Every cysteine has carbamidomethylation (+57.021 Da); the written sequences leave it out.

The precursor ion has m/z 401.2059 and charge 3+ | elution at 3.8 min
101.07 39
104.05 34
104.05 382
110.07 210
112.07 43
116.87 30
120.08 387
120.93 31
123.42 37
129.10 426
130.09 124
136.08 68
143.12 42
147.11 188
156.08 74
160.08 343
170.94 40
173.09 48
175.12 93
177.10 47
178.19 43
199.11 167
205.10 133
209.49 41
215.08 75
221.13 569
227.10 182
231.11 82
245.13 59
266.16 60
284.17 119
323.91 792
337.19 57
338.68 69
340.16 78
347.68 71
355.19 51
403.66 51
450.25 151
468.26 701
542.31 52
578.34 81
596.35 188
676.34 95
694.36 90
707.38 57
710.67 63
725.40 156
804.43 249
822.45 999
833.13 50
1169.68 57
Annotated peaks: 147.11 -> y1 +K, 284.17 -> y2 +H, 468.26 -> y4 +PS, 596.35 -> y5 +K, 725.40 -> y6 +E, 822.45 -> y7 +P, 129.10 -> y1-H2O, 130.09 -> y1-NH3, 266.16 -> y2-H2O, 177.10 -> y3-H2O++, 450.25 -> y4-H2O, 578.34 -> y5-H2O, 707.38 -> y6-H2O, 804.43 -> y7-H2O, 215.08 -> b2-H2O, 205.10 -> a2, 199.11 -> internal PE-CO, 227.10 -> internal PE, 245.13 -> internal FP, 676.34 -> internal PEKPSH, 104.05 -> Imm-M, 110.07 -> Imm-H, 120.08 -> Imm-F
Peptide matches:
* MTFPEKPSHK, 0.99
Calculated mass: 1200.5961 Da | Matched intensity: 63% | Bond coverage: 6 of 9 | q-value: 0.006 | Neutral mass: 1200.596 Da

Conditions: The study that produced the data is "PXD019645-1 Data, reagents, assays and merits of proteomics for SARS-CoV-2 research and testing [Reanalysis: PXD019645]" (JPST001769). The protein sample was treated with trypsin for digestion. For these measurements the instrument was Orbitrap Fusion Lumos.